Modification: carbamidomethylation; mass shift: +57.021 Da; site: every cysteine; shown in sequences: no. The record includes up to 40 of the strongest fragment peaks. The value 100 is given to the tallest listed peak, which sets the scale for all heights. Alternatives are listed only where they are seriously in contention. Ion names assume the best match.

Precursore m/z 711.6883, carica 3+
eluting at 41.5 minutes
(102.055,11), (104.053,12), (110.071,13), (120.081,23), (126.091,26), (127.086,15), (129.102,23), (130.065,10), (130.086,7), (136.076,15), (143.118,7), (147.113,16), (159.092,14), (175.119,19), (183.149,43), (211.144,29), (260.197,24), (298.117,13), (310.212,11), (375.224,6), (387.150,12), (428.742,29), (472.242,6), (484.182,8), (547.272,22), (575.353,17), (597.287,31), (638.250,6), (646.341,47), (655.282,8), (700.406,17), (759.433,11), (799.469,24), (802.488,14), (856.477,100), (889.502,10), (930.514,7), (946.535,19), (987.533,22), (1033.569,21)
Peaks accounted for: {"102.055": "a1", "120.081": "imm. F", "129.102": "y1-H2O", "130.086": "y1-NH3", "147.113": "y1", "159.092": "imm. W", "183.149": "PI-CO internal", "211.144": "PI internal", "260.197": "y2", "298.117": "b2-H2O", "310.212": "VPI internal", "375.224": "y3", "387.150": "VGDD internal", "428.742": "y8++", "472.242": "y4-H2O", "484.182": "b4-H2O", "547.272": "y5", "597.287": "PIVGDD internal", "646.341": "y6", "655.282": "b5-H2O", "856.477": "y8"}
Rank 1: EWADK(carb)FTEAGVPIVGDDIK [uncertain, 40%]
Measured neutral mass: 2132.043 Da

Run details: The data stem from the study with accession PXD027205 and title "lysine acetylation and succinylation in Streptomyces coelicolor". The specimen is from Streptomyces coelicolor. Mycelium from TSB with 50 mM glucose was lysed in urea buffer with deacetylase inhibitors, TCA-precipitated and trypsin-digested. Acetyl- or succinyl-lysine peptides were enriched with antibody beads and run by nanoLC-MS/MS, data-dependent top 20, on a Q Exactive Orbitrap. Sample conditions: strain: M145; material: mycelium cells; medium: TSB with 50 mM glucose; time: log phase, 2 days. Protease for the digest: trypsin. Mass spectrometer: Q Exactive HF-X. Fragmentation method: HCD.